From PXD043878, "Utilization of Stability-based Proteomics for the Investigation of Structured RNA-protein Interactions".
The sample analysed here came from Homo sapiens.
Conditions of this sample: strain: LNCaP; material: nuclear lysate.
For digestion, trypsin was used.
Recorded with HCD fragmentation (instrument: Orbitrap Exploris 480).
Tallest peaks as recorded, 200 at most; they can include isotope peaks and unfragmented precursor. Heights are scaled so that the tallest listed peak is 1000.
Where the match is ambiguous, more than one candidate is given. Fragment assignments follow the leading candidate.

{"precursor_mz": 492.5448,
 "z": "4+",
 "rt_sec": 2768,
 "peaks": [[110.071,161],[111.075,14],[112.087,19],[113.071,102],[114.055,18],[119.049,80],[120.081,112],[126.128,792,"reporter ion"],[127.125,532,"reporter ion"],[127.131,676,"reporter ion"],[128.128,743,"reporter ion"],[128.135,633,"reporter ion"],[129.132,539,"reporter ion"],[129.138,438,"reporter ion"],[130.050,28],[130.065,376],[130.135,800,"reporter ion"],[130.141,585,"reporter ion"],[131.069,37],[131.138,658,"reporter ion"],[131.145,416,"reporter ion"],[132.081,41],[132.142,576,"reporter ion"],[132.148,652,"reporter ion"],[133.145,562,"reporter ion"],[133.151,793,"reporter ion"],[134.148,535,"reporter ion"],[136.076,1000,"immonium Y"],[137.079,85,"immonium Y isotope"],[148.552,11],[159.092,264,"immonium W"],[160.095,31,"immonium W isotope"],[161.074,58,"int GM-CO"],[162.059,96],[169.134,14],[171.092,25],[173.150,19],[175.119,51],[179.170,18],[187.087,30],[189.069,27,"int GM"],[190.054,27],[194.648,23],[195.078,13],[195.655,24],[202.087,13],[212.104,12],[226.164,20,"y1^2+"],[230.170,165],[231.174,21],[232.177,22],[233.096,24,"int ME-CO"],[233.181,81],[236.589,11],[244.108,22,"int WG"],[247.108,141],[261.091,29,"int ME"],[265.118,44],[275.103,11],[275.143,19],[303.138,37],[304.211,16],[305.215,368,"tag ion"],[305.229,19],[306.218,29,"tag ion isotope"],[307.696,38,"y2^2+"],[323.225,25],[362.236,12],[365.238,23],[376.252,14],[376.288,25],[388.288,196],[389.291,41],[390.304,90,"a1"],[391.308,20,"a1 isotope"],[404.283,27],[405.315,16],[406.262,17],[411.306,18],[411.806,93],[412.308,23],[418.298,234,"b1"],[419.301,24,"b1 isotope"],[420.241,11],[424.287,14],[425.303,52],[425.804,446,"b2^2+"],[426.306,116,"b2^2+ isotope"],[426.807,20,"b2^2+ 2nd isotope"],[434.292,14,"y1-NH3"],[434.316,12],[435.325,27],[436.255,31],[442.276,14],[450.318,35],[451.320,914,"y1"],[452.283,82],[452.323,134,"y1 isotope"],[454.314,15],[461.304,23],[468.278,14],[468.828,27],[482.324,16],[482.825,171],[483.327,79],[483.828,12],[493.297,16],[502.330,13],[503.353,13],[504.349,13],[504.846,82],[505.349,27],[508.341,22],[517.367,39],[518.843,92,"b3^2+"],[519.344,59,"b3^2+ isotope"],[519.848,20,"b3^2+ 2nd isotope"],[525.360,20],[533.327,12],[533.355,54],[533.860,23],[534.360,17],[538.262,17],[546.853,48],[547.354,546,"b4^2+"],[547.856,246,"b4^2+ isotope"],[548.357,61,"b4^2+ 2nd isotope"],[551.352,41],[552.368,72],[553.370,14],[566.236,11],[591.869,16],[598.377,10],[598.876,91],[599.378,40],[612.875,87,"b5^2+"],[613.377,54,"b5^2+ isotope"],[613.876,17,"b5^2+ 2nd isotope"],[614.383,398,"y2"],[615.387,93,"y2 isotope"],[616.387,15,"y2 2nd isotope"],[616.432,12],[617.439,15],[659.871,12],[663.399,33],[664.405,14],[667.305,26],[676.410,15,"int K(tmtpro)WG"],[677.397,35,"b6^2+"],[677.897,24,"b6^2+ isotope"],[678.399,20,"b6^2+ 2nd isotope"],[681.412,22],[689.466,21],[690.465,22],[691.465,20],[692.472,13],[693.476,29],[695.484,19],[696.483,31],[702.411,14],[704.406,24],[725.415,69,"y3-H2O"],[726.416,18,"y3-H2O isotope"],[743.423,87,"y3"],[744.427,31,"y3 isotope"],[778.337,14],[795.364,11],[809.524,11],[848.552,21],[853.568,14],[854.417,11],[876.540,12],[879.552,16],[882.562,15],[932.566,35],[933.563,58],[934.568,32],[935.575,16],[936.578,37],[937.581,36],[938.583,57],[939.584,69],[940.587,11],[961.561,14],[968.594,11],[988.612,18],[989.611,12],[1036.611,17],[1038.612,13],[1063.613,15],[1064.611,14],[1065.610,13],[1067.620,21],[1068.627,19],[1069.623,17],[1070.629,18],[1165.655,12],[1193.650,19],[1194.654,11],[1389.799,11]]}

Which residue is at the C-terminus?
Lysine (K).

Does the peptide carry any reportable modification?
Modified: yes (a TMTpro tag on the N-terminus, a TMTpro tag on K2 and a TMTpro tag on K8).

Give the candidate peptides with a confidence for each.
(tmtpro)-LK(tmtpro)WGMEYK(tmtpro)
Certainty: 99%

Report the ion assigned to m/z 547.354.
The annotation at m/z 547.354 is b4^2+, which stands for the first 4 residues (LKWG), charge 2+.